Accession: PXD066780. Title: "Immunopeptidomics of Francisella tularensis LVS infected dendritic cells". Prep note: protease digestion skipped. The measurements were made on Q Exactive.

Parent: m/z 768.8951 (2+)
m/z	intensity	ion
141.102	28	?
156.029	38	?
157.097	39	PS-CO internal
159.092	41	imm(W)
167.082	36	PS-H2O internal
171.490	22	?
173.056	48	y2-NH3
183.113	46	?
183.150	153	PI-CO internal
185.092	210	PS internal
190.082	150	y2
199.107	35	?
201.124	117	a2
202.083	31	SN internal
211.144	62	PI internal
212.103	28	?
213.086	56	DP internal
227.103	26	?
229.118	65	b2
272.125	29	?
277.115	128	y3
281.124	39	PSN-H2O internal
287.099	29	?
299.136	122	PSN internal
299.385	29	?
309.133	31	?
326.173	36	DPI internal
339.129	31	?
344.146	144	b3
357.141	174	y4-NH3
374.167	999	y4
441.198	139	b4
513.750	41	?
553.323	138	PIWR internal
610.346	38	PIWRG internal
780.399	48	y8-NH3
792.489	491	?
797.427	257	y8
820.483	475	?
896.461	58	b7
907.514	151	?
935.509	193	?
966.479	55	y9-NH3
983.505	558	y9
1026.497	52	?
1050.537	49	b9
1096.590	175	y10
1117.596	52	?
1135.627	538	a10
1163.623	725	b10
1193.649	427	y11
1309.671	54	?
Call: LDDPIWRGPLPSNG (0.99)
PTMs: none; Chemical formula: C69H105N19O21; Monoisotopic mass: 1535.7732 Da; Precursor mass error: +1.6 ppm; Intensity explained: 76%; Cleavages seen: 10 of 13; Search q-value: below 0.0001; Protein: Cytoplasmic FMR1-interacting protein 1 (Cyfip1, Q7TMB8); Protein positions: 1104-1117; Organism: Mus musculus; Residues the ladder does not order: L1-D2, G8-P9, N13-G14